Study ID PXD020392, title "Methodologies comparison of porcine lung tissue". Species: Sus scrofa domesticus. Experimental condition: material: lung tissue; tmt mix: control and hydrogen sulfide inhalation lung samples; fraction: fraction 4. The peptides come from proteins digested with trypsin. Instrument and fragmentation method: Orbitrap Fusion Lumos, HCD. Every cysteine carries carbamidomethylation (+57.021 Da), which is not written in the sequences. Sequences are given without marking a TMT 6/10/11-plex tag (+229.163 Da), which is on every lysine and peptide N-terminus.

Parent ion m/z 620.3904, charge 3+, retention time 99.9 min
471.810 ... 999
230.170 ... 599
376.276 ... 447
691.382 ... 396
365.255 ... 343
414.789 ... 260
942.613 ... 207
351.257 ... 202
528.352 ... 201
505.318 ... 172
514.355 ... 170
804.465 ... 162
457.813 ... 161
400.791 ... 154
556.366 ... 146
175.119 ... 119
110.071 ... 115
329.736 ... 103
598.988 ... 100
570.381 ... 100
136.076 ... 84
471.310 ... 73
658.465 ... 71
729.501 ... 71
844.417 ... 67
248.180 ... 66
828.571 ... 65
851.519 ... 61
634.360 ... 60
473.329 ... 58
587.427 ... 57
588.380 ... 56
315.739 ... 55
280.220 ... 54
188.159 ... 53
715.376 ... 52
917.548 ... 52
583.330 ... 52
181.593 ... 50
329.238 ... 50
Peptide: KAAVNLLGEEK
Probability: 99%
Monoisotopic mass: 1858.1496 Da | Precursor error: -0.1 ppm | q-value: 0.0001 | Neutral mass: 1858.149 Da | Order taken from the database: none
Assignments:
471.810 ... 999 b5++
230.170 ... 599 whole tag
376.276 ... 447 y1+
691.382 ... 396 y4+
365.255 ... 343 b3++
414.789 ... 260 b4++
942.613 ... 207 b5+
351.257 ... 202 unassigned
528.352 ... 201 b6++
505.318 ... 172 y2+
514.355 ... 170 unassigned
804.465 ... 162 y5+
457.813 ... 161 unassigned
400.791 ... 154 unassigned
556.366 ... 146 unassigned
175.119 ... 119 unassigned
110.071 ... 115 unassigned
329.736 ... 103 b2++
598.988 ... 100 unassigned
570.381 ... 100 unassigned
136.076 ... 84 unassigned
471.310 ... 73 unassigned
658.465 ... 71 b2+
729.501 ... 71 b3+
844.417 ... 67 unassigned
248.180 ... 66 unassigned
828.571 ... 65 b4+
851.519 ... 61 unassigned
634.360 ... 60 y3+
473.329 ... 58 unassigned
587.427 ... 57 b1+
588.380 ... 56 unassigned
315.739 ... 55 unassigned
280.220 ... 54 unassigned
188.159 ... 53 unassigned
715.376 ... 52 unassigned
917.548 ... 52 y6+
583.330 ... 52 unassigned
181.593 ... 50 unassigned
329.238 ... 50 unassigned